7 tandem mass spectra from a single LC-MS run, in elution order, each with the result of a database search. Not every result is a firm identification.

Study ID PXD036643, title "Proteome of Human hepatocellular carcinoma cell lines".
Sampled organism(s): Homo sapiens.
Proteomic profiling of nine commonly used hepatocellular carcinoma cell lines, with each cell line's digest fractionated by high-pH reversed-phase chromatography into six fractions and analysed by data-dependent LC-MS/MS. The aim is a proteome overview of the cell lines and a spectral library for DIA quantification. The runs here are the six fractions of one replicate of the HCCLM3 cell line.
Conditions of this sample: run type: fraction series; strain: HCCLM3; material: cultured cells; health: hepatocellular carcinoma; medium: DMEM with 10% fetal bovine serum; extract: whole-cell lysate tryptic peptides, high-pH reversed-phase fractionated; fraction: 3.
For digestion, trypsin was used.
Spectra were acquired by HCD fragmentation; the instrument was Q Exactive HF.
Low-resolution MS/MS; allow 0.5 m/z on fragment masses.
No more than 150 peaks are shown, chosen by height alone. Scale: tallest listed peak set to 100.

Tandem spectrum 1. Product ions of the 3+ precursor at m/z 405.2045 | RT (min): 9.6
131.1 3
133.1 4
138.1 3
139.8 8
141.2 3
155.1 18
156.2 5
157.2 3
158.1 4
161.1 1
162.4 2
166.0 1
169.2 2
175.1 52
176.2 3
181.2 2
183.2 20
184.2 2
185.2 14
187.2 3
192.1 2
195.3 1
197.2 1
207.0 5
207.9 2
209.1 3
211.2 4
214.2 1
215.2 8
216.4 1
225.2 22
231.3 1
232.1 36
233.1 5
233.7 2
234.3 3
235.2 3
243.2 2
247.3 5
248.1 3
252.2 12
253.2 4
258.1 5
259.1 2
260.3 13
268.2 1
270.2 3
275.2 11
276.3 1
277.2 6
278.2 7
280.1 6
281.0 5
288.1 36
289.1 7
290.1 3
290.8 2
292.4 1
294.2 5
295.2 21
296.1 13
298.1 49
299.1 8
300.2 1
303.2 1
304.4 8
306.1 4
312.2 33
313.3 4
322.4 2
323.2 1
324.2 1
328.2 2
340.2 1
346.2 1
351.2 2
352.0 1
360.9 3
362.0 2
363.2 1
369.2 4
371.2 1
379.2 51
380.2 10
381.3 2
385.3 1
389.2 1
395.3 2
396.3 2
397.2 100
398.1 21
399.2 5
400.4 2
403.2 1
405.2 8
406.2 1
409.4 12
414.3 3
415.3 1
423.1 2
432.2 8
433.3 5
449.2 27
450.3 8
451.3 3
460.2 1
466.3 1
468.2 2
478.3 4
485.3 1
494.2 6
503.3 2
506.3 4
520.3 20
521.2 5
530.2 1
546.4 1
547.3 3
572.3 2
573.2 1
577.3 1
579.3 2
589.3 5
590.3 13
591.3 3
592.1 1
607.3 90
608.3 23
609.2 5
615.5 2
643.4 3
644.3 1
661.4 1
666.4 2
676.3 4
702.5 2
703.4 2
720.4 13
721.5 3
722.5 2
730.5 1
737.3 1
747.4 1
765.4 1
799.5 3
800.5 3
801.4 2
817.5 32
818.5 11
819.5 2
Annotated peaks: 175.1 = y1 | 225.2 = y3^2 | 280.1 = b2-H2O | 298.1 = b2 | 304.4 = y5^2 or b5^2 | 312.2 = y2 | 369.2 = a3 | 379.2 = b3-H2O | 380.2 = b3-H2O 13C | 397.2 = b3 | 398.1 = b3 13C | 409.4 = y7^2 | 449.2 = y3 | 450.3 = y3 13C | 494.2 = b4 | 520.3 = y4 | 521.2 = y4 13C | 607.3 = y5 or b5 | 720.4 = y6 | 721.5 = y6 13C | 817.5 = y7 | 818.5 = y7 13C
Proposed sequence: HC[Carbamidomethyl]VPISAHHR
Estimated probability: 99%

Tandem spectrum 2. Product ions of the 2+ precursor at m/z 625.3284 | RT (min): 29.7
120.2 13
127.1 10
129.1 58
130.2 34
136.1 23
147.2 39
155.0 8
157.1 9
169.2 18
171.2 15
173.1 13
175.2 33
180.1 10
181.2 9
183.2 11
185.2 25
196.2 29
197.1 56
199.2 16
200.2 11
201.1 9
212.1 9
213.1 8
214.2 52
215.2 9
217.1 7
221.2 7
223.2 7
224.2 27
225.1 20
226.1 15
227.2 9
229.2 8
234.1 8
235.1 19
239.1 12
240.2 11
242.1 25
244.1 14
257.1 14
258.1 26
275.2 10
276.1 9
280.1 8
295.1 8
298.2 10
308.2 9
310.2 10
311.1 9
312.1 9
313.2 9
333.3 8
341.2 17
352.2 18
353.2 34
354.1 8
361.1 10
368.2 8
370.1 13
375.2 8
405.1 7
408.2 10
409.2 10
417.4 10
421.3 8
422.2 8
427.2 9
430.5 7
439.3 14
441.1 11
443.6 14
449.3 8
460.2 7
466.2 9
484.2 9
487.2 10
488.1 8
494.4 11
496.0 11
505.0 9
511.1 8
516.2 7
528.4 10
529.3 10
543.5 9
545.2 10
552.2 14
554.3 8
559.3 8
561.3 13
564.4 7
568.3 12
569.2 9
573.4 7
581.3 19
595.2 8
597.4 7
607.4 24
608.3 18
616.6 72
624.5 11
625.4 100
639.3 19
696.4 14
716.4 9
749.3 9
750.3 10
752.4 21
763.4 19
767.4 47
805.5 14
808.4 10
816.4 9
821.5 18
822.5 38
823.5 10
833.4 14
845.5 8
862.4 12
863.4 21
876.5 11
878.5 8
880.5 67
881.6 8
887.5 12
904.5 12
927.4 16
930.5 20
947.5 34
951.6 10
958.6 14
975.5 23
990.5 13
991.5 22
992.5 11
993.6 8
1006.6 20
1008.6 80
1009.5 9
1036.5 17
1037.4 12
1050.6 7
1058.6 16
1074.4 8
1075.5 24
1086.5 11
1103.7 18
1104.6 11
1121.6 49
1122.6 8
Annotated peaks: 129.1 = y1-H2O | 147.2 = y1 | 214.2 = a2 | 224.2 = b2-H2O | 242.1 = b2 | 257.1 = y2-H2O | 275.2 = y2 | 352.2 = b3-H2O | 353.2 = b3-NH3 | 354.1 = b3-NH3 13C | 370.1 = b3 | 466.2 = b4-NH3 | 554.3 = b5 | 568.3 = y5 | 616.6 = p-H2O^2 | 696.4 = y6 | 767.4 = y7 | 816.4 = b7-NH3 | 833.4 = b7 | 880.5 = y8 | 881.6 = y8 13C | 904.5 = b8 | 975.5 = b9 | 1008.6 = y9 | 1009.5 = y9 13C | 1086.5 = b10-NH3 | 1121.6 = y10 | 1122.6 = y10 13C
Proposed sequence: QLQLAQEAAQK with a sodium ion in place of a proton (+21.982 Da); the site is not settled
Estimated probability: 90%

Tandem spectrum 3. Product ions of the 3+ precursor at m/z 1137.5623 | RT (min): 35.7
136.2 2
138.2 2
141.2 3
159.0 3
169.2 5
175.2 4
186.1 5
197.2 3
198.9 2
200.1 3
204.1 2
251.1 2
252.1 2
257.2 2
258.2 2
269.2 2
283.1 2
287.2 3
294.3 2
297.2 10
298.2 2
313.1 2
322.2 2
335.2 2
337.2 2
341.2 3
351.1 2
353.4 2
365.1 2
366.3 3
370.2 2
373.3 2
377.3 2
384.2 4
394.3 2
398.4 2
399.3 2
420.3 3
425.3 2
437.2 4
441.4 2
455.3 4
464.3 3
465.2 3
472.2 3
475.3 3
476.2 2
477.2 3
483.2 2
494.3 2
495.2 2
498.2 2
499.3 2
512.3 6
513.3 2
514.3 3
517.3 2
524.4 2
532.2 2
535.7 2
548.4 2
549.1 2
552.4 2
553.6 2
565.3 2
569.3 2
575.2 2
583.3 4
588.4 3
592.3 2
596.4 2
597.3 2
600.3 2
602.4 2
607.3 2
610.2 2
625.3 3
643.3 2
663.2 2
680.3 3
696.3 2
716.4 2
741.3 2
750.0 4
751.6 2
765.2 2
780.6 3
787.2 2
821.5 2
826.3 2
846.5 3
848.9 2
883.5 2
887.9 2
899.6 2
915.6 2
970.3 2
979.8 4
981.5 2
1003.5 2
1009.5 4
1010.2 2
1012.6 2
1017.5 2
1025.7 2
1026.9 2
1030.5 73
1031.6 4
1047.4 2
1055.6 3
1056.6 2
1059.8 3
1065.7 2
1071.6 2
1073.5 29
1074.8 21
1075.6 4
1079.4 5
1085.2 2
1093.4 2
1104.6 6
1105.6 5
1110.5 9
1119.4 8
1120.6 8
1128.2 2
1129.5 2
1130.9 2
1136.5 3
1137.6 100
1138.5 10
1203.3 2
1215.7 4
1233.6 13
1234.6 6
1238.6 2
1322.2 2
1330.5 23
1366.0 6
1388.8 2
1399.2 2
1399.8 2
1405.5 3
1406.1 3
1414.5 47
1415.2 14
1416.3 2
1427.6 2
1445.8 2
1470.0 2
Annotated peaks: 159.0 = b2 | 287.2 = b3 | 384.2 = b4 | 455.3 = b5 | 583.3 = b6 | 592.3 = y6 | 821.5 = y9 | 1074.8 = y22^2 | 1104.6 = y12 | 1105.6 = y12 13C | 1233.6 = y13 | 1234.6 = y13 13C | 1414.5 = y29^2 | 1445.8 = y15
Proposed sequence: TGQPAQPAPSAQQPPRPPASPDEPSVAASSVGSSR at M+1
Estimated probability: 98%

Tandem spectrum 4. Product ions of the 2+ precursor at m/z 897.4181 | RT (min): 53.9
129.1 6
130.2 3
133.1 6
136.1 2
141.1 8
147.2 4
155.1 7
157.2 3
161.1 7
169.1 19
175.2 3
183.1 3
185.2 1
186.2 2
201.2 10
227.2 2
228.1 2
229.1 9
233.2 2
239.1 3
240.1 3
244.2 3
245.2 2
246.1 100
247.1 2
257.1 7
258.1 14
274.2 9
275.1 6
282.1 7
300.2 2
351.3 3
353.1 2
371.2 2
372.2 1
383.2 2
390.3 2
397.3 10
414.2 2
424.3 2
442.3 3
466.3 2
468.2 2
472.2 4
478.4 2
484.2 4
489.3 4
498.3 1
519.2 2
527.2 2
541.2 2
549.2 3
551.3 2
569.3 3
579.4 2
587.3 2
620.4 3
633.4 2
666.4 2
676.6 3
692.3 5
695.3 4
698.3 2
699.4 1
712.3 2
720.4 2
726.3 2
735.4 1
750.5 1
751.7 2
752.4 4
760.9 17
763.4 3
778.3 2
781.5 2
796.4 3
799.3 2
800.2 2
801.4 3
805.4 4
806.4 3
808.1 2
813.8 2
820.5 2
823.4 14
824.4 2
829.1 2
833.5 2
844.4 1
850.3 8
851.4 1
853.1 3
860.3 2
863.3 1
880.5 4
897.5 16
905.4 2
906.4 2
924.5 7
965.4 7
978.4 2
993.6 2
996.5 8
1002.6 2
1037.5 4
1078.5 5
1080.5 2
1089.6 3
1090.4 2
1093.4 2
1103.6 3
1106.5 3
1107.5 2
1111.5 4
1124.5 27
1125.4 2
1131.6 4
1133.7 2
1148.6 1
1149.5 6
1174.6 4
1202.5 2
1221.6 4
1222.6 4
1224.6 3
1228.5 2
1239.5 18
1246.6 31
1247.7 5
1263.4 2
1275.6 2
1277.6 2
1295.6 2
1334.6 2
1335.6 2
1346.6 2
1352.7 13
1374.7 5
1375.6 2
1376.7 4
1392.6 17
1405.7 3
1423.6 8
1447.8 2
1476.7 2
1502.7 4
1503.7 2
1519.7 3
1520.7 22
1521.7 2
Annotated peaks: -
Proposed sequence: none found

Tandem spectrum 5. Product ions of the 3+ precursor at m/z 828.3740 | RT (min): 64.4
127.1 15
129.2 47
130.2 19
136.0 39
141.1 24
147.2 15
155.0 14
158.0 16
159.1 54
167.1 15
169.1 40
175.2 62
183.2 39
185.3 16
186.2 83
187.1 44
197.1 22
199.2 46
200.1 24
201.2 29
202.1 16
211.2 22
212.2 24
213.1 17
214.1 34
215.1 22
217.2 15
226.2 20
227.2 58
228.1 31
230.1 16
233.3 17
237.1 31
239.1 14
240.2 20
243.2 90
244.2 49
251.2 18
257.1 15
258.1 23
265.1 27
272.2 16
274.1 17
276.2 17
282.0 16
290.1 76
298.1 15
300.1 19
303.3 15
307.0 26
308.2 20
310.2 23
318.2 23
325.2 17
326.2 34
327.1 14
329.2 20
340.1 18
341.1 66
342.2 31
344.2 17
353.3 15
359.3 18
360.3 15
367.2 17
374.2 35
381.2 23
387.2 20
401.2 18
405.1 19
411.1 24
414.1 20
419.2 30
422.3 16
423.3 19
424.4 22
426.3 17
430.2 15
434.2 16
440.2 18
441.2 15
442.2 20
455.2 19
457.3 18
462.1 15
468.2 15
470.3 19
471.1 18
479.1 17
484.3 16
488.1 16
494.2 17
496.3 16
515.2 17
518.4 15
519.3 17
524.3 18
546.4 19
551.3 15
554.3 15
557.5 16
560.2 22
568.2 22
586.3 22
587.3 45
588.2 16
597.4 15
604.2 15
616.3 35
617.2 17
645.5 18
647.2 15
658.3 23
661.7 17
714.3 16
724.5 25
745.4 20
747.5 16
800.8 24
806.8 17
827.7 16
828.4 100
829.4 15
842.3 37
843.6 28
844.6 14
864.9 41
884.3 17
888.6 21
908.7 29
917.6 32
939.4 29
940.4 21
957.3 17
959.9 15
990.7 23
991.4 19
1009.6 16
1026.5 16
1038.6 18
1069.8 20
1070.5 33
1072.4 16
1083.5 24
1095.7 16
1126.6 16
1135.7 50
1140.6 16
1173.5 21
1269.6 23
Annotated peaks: 175.2 = y1 | 186.2 = a2 | 197.1 = b2-NH3 | 214.1 = b2 | 272.2 = y2-H2O | 290.1 = y2 | 401.2 = y3-H2O | 419.2 = y3 | 587.3 = y5 | 588.2 = y5 13C | 658.3 = y6 | 724.5 = y14^2 | 745.4 = y7 | 842.3 = y8 | 917.6 = y18^2 | 939.4 = y9 | 940.4 = y9 13C | 1026.5 = y20^2 | 1083.5 = y11 | 1135.7 = y22^2 | 1173.5 = b11
Proposed sequence: NVMSAFGLTDDQVSGPPSAPAEDR + a sodium ion in place of a proton (+21.982 Da) (site open)
Estimated probability: 90%

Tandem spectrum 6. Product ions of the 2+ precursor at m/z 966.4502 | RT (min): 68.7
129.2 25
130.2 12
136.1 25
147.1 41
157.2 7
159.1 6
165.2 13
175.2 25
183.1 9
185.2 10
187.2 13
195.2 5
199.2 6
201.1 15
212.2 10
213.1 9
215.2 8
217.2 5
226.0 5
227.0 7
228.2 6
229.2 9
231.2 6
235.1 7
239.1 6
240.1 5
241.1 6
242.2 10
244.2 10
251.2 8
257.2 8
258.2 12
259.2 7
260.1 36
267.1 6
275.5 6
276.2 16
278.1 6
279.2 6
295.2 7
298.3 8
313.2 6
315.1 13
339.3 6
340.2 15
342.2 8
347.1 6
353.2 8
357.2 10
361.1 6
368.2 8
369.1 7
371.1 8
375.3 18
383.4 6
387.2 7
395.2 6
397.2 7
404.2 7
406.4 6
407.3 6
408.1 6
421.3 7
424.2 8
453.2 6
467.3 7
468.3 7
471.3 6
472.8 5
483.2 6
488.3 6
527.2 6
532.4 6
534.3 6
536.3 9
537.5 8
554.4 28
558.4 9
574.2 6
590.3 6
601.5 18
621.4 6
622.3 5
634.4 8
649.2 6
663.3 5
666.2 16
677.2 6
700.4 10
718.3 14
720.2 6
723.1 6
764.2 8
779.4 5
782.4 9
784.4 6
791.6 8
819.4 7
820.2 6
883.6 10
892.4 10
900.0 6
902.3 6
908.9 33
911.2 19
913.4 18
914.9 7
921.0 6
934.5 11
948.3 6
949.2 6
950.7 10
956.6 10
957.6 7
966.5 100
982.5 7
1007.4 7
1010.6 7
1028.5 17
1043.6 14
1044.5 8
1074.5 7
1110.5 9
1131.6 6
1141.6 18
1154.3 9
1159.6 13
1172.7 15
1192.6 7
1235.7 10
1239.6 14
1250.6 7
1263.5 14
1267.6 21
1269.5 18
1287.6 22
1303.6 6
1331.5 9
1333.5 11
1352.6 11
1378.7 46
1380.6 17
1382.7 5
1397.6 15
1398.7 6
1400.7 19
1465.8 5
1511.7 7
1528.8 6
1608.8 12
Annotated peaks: 136.1 = imm Y | 147.1 = y1 | 242.2 = y2-H2O | 258.2 = b2-H2O | 260.1 = y2 | 276.2 = b2 | 357.2 = y3-H2O | 375.3 = y3 | 387.2 = b3-NH3 | 404.2 = b3 | 471.3 = y4-NH3 | 488.3 = y4 | 532.4 = b4 | 601.5 = y5 | 782.4 = b6 | 911.2 = b7 | 1287.6 = y10 | 1331.5 = b10 | 1382.7 = y11-H2O | 1400.7 = y11 | 1511.7 = y12-NH3 | 1528.8 = y12
Proposed sequence: M[Oxidation]QQQLDEYQELLDIK and a sodium ion in place of a proton (+21.982 Da), position not fixed by the fragments
Estimated probability: 90%

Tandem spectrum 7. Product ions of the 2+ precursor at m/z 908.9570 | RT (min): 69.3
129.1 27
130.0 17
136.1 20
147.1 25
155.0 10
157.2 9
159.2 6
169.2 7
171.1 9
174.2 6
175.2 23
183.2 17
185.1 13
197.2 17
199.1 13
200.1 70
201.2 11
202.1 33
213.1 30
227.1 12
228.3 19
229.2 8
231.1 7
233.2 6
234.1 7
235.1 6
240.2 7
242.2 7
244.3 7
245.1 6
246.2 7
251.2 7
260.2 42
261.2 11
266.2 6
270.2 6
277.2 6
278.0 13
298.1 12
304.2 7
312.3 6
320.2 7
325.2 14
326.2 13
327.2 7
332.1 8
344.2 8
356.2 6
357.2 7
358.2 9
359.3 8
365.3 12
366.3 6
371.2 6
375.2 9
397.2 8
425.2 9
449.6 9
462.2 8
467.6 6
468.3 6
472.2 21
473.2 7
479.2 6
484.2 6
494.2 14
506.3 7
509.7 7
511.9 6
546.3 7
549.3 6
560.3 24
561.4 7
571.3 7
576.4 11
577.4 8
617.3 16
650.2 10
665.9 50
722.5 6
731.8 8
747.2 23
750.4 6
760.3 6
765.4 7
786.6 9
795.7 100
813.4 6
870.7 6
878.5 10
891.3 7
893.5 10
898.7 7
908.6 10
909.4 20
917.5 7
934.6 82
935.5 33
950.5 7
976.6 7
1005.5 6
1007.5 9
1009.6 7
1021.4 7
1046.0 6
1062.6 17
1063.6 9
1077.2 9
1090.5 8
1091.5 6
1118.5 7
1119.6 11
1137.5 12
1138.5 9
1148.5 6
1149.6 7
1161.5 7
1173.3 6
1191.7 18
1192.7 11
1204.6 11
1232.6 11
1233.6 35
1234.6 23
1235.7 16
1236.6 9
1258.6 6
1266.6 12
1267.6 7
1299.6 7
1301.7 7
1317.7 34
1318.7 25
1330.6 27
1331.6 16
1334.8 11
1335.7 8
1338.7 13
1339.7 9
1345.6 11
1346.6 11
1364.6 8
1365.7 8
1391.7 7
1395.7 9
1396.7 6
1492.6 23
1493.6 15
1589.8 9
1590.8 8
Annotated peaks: -
Proposed sequence: not identified